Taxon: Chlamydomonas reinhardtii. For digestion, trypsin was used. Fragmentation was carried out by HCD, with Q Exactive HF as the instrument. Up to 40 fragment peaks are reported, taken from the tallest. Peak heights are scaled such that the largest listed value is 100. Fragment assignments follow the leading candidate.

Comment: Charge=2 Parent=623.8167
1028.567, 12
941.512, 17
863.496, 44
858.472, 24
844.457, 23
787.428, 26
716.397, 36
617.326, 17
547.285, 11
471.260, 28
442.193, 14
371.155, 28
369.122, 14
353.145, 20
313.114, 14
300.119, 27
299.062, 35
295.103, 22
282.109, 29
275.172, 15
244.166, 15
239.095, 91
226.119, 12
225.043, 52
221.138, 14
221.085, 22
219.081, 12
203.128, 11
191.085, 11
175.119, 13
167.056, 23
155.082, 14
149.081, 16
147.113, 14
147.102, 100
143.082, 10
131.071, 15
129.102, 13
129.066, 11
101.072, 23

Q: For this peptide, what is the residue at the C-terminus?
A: R, arginine.

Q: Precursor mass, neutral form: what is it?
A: 1245.619 Da. Working: subtract the proton mass 1.00728 from the m/z, then multiply by 2.

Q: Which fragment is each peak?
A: 101.072 is Imm-Q, 175.119 is y1, 191.085 is a2, 219.081 is b2, 471.260 is y10++, 716.397 is y7, 787.428 is y8, 844.457 is y9, 941.512 is y10, 1028.567 is y11

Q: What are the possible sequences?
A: SMSPGAGGVSLQR - firm, 99%